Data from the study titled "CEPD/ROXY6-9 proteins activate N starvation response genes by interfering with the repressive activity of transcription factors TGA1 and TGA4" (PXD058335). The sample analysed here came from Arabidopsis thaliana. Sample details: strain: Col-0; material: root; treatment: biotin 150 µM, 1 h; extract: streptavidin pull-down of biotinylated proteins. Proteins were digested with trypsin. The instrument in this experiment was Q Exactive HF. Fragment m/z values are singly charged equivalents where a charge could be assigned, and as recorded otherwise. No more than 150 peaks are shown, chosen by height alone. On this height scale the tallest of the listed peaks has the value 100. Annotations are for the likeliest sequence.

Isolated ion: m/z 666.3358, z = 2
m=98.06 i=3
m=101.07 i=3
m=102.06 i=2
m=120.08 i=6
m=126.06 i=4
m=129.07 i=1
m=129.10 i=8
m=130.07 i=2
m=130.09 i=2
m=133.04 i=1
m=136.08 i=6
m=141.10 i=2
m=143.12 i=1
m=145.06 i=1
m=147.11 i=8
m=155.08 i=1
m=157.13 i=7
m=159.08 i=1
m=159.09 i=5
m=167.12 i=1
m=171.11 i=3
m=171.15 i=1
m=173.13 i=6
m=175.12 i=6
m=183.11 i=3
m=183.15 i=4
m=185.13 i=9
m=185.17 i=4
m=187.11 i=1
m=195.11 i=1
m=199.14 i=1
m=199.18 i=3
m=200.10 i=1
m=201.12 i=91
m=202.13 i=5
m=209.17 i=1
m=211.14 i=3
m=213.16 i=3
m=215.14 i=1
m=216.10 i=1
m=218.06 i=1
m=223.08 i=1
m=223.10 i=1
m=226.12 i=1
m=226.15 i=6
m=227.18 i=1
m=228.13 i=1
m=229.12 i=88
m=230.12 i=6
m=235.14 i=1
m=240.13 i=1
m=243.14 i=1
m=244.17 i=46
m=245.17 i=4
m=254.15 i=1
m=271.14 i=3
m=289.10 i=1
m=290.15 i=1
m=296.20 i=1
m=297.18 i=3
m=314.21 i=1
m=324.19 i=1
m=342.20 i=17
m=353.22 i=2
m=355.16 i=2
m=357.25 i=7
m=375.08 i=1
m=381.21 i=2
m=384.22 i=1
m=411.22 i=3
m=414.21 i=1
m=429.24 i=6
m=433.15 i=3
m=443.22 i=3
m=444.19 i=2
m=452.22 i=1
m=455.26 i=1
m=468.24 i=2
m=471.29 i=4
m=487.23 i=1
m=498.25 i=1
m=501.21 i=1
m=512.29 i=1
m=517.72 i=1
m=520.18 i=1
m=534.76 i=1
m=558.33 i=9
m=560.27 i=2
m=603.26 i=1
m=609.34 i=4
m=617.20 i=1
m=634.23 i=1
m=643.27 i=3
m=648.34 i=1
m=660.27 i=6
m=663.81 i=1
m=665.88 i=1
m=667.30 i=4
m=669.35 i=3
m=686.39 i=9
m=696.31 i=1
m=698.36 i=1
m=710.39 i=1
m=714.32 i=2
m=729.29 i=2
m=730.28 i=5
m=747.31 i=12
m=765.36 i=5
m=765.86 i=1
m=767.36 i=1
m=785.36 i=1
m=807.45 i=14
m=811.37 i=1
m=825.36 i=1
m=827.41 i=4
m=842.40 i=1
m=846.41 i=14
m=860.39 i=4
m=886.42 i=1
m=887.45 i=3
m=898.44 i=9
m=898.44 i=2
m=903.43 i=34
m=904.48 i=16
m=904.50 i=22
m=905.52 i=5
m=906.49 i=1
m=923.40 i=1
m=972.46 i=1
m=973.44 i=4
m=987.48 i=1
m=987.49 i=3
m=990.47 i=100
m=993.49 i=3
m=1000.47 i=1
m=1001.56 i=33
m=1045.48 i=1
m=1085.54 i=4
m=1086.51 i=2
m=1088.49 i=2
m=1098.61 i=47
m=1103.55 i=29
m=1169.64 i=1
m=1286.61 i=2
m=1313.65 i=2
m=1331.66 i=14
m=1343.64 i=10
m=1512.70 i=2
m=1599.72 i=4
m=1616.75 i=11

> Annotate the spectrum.
147.11 -> y1 +K; 244.17 -> y2 +P; 357.25 -> y3 +L; 471.29 -> y4 +N; 558.33 -> y5 +S; 686.39 -> y6 +Q; 846.41 -> y7 +C[Carbamidomethyl]; 903.43 -> y8 +G; 452.22 -> y8++; 990.47 -> y9 +S; 1103.55 -> y10 +L; 229.12 -> b2 +DL; 342.20 -> b3 +L; 429.24 -> b4 +S; 1088.49 -> b10; 129.10 -> y1-H2O; 130.09 -> y1-NH3; 226.15 -> y2-H2O; 669.35 -> y6-NH3; 886.42 -> y8-NH3; 443.22 -> y8-H2O++; 972.46 -> y9-H2O; 973.44 -> y9-NH3; 487.23 -> y9-NH3++; 1085.54 -> y10-H2O; 1086.51 -> y10-NH3; 324.19 -> b3-H2O; 411.22 -> b4-H2O; 468.24 -> b5-H2O; 201.12 -> a2; 314.21 -> a3; 1331.66 -> precursor; 145.06 -> int SG; 183.15 -> int LP-CO; 199.18 -> int LL-CO; 211.14 -> int LP; 216.10 -> int QS; 218.06 -> int GC[Carbamidomethyl]; 227.18 -> int LL; 228.13 -> int NL; 289.10 -> int C[Carbamidomethyl]Q; 433.15 -> int SGC[Carbamidomethyl]Q; 101.07 -> imm Q; 133.04 -> imm C(cam); 202.13 -> a2 13C; 230.12 -> b2 13C; 245.17 -> y2 13C

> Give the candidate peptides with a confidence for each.
1) DLLSGC[Carbamidomethyl]QSNLPK | secure, 99%

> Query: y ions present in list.
y1, y2, y3, y4, y5, y6, y7, y8, y9 and y10.

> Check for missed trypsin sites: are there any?
No missed sites.